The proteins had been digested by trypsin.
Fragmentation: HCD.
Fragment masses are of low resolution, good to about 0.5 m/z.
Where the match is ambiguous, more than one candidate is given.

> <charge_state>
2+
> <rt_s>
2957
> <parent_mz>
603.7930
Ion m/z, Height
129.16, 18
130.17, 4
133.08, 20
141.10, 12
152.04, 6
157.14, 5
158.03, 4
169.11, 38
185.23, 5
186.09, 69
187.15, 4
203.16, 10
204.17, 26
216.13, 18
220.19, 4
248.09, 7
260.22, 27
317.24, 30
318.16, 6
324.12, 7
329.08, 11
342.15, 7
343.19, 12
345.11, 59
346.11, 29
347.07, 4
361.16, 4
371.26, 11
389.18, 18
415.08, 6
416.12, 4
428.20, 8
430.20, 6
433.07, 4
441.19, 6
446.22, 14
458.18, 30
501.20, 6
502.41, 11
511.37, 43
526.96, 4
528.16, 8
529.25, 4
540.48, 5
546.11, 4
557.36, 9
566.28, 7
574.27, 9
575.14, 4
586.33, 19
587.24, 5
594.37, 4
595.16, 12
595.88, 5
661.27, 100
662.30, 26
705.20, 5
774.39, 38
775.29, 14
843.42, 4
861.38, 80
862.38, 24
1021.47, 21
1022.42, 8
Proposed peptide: GQC[Carbamidomethyl]SISQELK[Carbamidomethyl] 0.70 or GQC[Carbamidomethyl]SISQE[Carbamidomethyl]LK 0.05
These differ only in where the modification sits.
Measured neutral mass: 1205.571 Da
Fragment annotation for the leading candidate: y1 = 204.17; y2 = 317.24; y3 = 446.22; y4 = 574.27; y5 = 661.27; y6 = 774.39; y7 = 861.38; y8 = 1021.47; y8(2+) = 511.37; b2 = 186.09; b3 = 346.11; b4 = 433.07; b5 = 546.11; y3-18 = 428.20; y4-17 = 557.36; y7-18 = 843.42; y8-18(2+) = 502.41; b2-17 = 169.11; b3-17 = 329.08; b4-18 = 415.08; b5-18 = 528.16; y4 iso1 = 575.14; y5 iso1 = 662.30; y6 iso1 = 775.29; y7 iso1 = 862.38; y8 iso1 = 1022.42